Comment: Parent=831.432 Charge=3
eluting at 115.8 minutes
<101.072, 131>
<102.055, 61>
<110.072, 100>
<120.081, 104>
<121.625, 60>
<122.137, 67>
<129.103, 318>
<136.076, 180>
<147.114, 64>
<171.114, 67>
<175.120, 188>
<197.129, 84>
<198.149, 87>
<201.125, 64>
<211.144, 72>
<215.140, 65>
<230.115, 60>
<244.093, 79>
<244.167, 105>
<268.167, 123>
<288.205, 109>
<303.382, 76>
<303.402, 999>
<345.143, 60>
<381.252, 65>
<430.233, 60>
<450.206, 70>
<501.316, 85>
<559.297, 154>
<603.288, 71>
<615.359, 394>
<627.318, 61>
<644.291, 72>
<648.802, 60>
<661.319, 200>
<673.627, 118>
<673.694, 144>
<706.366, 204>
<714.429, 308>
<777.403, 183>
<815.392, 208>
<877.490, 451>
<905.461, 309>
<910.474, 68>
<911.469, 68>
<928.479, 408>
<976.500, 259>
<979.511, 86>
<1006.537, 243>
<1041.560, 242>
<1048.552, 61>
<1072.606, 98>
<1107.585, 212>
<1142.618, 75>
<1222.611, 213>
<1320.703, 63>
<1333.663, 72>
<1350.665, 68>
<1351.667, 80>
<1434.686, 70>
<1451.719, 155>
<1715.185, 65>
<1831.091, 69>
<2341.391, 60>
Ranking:
1) KETSTNPGIITQDTEYVNNVLR (confidence 99%)
PTMs: none; Molecular formula: C106H174N30O39; Intensity explained: 52%; Taxon: Drosophila melanogaster; Order not shown by the fragments: K1-N6, P7-G8, N19-V20
Peak identities: 877.49 [y7] | 928.48 [b9] | 615.36 [y5] | 714.43 [y6] | 1006.54 [y8] | 1041.56 [b10] | 1222.61 [y10] | 1107.59 [y9] | 815.39 [b8] | 661.32 [b6] | 175.12 [y1] | 136.08 [Y immonium] | 1451.72 [y12] | 101.07 [Q immonium] | 268.17 [PGI internal] | 288.21 [y2] | 501.32 [y4] | 197.13 [IT-H2O internal] | 1351.67 [y11 13C] | 244.09 [QD internal] | 1142.62 [b11] | 644.29 [b6-NH3] | 1434.69 [y12-NH3] | 1350.67 [y11] | 910.47 [b9-H2O] | 171.11 [GI internal] | 215.14 [IT internal] | 381.25 [PGII internal] | 102.06 [E immonium] | 230.12 [TQ internal] | 345.14 [TQD internal]

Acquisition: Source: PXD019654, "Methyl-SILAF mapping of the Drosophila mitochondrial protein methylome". Organism(s): Drosophila melanogaster. The protease here was trypsin. Spectra were acquired by HCD fragmentation.